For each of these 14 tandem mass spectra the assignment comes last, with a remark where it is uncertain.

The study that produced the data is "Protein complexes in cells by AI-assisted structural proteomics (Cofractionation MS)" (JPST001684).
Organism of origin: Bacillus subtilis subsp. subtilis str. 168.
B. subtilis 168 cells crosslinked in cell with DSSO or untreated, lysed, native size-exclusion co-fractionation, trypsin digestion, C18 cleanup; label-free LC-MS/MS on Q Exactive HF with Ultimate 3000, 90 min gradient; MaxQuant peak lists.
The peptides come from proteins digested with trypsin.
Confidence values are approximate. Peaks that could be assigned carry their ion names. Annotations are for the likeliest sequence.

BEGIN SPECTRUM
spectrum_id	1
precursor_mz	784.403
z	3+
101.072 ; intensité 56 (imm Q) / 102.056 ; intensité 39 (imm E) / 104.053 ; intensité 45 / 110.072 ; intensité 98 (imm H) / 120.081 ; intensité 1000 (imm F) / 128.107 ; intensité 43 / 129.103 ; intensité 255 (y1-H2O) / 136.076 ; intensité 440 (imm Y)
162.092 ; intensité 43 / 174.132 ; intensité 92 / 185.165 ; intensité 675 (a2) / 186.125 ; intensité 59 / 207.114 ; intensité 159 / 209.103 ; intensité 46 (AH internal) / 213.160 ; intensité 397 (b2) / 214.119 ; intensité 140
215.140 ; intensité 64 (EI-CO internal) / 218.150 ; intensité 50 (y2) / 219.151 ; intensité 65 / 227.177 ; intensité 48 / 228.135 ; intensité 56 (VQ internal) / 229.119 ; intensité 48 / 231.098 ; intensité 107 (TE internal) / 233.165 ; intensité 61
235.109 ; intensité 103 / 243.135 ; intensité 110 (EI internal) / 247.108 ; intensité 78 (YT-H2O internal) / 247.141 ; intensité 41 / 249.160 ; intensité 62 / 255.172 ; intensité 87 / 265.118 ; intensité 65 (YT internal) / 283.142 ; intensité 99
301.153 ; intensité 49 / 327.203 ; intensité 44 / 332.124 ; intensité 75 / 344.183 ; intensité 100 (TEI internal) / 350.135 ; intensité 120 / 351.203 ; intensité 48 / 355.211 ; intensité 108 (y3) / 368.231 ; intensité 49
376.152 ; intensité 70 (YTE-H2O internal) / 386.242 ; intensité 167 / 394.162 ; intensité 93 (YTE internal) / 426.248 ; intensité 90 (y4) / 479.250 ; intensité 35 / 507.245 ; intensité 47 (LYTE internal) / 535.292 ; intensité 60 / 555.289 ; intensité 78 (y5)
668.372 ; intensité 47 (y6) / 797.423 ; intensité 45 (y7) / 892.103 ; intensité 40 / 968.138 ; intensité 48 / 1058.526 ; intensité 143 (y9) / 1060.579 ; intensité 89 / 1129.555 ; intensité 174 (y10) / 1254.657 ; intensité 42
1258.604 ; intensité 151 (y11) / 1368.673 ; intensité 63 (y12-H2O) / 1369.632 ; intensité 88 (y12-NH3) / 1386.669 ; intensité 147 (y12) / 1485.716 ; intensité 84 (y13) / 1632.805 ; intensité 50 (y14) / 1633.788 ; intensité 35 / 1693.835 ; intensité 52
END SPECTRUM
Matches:
* VLYTEIFVQEAFNEIEAHAK, 0.99
Formula: C109H163N25O33; Protein match: Probable acyl-CoA dehydrogenase (fadE, O32176)

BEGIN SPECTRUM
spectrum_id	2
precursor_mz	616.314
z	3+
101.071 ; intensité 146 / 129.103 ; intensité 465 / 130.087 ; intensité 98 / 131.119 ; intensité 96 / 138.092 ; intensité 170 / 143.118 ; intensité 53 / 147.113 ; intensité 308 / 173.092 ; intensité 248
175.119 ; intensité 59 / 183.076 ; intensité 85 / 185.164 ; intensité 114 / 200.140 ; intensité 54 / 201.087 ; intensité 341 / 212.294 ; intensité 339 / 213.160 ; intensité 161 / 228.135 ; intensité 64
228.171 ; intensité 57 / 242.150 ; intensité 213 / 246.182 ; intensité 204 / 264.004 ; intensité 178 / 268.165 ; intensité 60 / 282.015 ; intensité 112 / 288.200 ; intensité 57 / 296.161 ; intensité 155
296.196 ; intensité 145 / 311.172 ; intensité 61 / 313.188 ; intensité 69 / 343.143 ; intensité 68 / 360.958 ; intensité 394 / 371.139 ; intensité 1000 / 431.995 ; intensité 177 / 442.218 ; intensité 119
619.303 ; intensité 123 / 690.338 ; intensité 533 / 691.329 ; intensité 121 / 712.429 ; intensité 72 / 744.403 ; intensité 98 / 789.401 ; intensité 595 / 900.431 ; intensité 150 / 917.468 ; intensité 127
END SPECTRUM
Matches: unknown

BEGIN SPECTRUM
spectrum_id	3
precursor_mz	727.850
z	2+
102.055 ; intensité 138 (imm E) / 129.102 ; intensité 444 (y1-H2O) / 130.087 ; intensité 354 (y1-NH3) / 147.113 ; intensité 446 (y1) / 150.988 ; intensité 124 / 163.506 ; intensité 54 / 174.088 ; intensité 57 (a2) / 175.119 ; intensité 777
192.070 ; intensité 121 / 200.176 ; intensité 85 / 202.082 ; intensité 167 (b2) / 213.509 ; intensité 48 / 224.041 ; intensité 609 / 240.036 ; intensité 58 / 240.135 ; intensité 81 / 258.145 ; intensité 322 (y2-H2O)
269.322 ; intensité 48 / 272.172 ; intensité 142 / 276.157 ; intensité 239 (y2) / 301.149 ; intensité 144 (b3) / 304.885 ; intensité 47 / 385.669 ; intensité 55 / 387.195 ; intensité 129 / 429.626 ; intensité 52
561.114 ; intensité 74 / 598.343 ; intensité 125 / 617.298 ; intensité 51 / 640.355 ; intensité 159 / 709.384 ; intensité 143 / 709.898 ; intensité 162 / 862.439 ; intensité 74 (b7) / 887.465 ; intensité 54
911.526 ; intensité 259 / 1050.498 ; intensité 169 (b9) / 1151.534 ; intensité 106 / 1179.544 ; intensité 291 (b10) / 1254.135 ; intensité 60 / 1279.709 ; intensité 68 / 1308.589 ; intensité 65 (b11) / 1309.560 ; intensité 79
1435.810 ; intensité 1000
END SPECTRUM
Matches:
* NSVIRYEGMEEK, 0.98
Formula: C61H99N17O22S; Protein match: Uncharacterized protein YqiK (yqiK, P54527)

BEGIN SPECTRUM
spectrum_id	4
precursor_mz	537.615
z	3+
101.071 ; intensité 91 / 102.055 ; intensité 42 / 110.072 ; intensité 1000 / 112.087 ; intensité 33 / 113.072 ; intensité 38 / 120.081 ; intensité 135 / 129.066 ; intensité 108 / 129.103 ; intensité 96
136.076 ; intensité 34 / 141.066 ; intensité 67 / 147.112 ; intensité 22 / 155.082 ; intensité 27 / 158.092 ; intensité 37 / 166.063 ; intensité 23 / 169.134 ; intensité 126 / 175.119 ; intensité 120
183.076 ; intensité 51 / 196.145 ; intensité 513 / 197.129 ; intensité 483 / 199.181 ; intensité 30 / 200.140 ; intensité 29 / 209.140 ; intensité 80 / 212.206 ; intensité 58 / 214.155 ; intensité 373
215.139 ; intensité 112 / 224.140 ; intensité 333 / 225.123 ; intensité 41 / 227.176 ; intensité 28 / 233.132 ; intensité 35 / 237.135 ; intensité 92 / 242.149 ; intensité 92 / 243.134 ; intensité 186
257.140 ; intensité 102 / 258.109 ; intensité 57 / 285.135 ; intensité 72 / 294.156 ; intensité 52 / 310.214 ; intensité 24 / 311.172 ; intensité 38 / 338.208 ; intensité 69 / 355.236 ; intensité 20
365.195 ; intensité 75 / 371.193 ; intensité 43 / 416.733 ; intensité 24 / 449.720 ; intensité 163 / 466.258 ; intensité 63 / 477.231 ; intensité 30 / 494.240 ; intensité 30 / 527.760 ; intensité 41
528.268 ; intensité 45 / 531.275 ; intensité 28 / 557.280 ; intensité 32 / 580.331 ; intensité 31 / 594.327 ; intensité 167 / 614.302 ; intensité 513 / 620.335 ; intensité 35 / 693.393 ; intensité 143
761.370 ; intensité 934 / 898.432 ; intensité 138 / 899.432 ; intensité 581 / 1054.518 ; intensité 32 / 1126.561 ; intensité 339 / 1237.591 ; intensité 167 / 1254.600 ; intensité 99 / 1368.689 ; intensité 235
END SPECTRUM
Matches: unidentified

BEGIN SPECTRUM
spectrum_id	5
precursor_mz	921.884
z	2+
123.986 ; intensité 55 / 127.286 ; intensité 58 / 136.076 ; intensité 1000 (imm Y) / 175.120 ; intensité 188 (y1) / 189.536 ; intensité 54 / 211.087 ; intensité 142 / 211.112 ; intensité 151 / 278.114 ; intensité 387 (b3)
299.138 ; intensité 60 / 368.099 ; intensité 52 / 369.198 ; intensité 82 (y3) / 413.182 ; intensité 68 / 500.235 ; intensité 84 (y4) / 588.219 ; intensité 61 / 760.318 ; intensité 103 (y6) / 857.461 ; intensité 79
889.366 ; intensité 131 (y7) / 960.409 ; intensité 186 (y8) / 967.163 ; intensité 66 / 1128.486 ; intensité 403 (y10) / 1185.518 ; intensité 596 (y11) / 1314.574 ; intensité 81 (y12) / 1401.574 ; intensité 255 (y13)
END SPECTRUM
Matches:
* GGYYSEGPAAEMEMGHR at M+1, 0.90
Formula: C77H112N22O27S2

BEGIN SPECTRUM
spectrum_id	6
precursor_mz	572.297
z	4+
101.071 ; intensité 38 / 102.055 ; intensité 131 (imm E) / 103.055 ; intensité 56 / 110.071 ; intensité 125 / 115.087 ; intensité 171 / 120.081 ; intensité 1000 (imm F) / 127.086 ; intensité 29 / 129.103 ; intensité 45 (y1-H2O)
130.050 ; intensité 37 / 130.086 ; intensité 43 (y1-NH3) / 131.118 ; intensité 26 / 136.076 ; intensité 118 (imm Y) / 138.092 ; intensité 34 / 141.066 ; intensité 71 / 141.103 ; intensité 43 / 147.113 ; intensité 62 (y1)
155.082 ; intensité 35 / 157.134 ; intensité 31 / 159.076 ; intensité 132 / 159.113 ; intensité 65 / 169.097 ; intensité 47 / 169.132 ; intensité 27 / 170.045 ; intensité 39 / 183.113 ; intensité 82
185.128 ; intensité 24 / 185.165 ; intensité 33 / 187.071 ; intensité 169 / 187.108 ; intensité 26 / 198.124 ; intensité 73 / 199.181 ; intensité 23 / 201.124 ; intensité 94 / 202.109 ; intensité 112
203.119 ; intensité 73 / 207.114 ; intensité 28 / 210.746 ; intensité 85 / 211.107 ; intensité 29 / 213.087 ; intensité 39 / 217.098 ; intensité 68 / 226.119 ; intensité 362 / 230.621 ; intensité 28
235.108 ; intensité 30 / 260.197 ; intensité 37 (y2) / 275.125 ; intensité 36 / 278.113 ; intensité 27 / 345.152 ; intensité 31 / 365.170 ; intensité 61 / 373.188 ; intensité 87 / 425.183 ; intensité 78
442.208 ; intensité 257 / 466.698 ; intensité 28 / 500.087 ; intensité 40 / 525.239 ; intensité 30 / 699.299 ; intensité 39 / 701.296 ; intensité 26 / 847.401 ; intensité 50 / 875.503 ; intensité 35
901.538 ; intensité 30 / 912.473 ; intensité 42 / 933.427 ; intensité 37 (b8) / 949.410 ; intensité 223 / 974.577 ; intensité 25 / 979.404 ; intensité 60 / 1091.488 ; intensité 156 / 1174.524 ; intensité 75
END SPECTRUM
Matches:
* TTNPDEFKYIEEFWIILK, 0.50

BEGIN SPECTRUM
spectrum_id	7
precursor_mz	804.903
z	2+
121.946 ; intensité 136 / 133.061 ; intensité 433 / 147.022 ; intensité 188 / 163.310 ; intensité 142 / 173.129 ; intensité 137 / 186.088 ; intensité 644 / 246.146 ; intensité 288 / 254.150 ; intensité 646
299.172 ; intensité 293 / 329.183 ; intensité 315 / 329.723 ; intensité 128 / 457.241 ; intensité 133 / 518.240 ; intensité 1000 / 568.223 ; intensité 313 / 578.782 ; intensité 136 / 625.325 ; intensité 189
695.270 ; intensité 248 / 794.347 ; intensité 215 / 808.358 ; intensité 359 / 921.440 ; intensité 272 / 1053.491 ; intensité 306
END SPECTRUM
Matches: no peptide assigned

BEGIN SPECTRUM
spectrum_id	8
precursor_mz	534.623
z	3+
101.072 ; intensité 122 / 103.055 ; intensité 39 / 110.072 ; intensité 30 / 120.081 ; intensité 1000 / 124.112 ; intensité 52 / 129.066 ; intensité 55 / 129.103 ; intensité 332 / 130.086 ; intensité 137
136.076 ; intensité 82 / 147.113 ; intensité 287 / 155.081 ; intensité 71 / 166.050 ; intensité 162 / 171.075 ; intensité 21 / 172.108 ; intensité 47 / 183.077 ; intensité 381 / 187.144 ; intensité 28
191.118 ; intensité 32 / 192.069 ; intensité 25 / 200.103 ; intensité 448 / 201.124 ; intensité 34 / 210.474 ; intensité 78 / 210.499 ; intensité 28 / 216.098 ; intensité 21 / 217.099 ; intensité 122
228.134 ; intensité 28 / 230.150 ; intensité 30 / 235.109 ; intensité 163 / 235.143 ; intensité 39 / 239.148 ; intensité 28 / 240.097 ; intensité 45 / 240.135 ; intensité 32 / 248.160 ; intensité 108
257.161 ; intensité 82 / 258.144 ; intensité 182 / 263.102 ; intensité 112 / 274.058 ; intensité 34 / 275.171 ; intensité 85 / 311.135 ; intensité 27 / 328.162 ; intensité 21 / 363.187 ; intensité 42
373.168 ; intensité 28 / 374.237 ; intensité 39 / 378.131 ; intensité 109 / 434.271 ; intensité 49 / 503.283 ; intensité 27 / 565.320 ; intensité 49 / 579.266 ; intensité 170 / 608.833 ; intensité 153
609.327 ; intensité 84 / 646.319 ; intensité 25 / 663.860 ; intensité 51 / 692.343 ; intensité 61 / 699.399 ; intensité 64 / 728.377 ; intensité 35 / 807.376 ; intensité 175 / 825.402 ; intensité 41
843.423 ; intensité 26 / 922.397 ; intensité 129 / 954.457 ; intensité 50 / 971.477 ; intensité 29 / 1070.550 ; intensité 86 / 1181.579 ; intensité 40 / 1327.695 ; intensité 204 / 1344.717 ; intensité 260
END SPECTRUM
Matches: unassigned

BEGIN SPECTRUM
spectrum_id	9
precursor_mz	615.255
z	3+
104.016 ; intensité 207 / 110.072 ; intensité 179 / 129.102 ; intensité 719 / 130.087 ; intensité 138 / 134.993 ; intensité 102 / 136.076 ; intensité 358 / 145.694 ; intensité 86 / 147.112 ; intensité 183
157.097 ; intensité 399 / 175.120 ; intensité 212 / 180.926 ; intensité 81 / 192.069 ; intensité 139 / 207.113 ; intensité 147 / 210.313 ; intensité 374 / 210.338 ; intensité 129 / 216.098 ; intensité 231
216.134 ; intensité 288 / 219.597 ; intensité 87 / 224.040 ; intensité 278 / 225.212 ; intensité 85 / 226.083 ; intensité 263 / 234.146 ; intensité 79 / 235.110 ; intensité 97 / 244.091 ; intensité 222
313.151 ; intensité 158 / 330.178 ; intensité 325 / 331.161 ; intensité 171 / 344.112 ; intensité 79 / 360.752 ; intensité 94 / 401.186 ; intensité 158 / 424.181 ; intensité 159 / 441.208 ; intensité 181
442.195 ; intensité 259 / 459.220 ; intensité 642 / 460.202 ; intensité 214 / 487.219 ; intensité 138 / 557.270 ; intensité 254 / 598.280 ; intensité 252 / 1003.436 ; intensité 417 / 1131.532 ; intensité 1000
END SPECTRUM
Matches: unknown

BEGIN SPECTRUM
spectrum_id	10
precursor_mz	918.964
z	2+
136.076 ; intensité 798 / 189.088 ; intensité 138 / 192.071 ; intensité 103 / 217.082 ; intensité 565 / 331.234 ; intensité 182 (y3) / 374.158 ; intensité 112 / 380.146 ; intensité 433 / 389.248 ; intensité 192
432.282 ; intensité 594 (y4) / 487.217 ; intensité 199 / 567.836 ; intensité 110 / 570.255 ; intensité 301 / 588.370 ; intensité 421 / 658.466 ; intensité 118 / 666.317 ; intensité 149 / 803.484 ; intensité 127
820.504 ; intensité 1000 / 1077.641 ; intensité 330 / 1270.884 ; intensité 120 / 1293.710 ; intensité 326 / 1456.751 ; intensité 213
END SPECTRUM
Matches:
* DDSVDSIASPFLTGTIAK, 0.35

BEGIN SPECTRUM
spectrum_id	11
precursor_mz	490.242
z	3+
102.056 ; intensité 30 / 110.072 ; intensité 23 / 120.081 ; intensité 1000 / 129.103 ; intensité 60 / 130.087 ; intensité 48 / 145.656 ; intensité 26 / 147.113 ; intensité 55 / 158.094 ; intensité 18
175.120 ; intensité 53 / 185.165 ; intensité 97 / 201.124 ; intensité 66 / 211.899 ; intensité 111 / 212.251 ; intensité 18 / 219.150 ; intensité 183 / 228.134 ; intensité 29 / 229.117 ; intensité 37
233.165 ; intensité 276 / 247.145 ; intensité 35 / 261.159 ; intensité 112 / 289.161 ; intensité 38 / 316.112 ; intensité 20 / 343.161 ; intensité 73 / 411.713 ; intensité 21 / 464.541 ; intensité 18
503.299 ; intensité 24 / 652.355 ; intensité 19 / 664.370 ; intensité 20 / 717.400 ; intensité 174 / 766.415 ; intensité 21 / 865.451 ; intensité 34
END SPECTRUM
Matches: not identified

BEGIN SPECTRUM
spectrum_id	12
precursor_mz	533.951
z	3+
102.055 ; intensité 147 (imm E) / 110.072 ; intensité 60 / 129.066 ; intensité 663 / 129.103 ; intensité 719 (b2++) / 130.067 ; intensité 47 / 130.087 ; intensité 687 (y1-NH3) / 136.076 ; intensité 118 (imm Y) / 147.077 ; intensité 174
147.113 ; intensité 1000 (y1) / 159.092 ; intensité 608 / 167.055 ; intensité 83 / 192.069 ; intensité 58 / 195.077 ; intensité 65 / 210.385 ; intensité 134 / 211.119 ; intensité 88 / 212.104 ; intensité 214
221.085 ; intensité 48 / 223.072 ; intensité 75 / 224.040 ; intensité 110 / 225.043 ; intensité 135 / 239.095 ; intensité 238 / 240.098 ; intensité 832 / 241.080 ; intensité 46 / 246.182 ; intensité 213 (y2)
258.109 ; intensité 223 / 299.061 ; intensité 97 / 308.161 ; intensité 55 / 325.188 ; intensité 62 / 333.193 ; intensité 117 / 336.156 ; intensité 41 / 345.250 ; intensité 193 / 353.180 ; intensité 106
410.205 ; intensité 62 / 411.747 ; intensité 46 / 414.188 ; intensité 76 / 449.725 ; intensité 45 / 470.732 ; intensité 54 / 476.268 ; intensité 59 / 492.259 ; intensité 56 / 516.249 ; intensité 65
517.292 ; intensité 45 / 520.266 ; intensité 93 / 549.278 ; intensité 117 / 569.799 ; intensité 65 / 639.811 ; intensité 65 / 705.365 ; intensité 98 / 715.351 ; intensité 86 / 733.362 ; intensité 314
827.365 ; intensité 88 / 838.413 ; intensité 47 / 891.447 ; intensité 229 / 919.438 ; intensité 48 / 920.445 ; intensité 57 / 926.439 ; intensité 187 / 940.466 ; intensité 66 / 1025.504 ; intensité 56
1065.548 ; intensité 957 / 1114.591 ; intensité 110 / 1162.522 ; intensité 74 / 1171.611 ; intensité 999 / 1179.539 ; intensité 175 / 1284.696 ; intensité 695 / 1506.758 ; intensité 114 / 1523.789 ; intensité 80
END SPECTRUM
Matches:
* KKEQALSYYQDVK, 0.90
Formula: C72H114N18O23; Protein match: Regulatory protein RapG (rapG, O32294)

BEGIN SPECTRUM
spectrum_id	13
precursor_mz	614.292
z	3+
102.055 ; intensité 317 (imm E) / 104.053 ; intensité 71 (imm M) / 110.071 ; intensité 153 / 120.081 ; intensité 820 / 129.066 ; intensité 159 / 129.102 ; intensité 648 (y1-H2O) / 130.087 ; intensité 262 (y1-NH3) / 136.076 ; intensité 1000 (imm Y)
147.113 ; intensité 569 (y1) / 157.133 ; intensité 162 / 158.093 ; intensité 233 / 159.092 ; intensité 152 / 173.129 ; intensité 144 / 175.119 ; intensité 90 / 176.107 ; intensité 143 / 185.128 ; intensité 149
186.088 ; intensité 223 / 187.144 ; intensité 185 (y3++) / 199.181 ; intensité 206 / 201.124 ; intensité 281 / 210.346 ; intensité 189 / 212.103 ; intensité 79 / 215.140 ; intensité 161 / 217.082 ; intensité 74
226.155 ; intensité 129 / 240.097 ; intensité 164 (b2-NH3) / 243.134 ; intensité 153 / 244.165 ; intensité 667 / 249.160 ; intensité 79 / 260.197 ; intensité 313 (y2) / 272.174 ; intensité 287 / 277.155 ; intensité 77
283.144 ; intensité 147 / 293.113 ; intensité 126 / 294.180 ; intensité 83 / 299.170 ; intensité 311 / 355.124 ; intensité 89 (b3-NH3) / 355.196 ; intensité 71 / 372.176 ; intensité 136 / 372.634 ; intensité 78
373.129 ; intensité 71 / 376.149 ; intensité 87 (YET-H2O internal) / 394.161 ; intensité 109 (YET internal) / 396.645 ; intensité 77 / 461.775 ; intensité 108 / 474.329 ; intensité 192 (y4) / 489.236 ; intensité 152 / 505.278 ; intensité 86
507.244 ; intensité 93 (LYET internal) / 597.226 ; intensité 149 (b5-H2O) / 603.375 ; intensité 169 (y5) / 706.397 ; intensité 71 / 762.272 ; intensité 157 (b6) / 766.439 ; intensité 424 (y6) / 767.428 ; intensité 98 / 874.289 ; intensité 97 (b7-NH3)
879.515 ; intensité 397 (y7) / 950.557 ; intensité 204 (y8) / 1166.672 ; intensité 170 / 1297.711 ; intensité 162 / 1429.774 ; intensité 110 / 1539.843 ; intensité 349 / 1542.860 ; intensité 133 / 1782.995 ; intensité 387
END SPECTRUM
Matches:
* QQDENM(ox)EALYETIIK, 0.99
Formula: C78H125N19O30S; Protein match: Large ribosomal subunit assembly factor BipA (bipA, O07631)

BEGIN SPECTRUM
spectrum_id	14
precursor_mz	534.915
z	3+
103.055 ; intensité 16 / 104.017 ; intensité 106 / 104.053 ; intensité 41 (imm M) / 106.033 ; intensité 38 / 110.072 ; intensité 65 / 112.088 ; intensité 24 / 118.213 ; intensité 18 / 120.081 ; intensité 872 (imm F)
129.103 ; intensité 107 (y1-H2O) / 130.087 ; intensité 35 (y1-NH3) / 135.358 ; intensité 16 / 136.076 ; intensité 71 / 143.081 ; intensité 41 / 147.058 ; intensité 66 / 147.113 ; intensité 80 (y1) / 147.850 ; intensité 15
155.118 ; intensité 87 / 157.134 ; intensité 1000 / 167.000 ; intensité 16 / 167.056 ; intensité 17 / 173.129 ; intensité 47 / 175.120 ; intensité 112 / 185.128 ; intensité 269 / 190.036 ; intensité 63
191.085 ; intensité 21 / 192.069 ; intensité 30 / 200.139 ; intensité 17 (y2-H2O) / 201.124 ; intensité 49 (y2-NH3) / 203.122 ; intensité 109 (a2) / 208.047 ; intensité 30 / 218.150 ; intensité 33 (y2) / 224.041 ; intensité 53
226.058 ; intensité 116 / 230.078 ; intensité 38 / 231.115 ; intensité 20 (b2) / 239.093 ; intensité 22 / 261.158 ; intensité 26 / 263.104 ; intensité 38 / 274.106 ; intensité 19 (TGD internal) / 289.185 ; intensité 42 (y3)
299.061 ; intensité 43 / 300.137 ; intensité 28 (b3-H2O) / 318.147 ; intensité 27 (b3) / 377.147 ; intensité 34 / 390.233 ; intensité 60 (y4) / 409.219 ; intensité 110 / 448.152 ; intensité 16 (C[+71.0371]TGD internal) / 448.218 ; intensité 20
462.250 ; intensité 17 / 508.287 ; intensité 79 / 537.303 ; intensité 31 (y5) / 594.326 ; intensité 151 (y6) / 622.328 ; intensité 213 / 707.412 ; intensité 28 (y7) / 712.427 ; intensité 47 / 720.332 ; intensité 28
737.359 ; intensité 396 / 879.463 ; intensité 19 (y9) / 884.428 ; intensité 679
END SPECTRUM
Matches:
* VMSMC[+71.0371]TGDLGFTAAK, 0.90
Protein match: Serine--tRNA ligase (serS, P37464)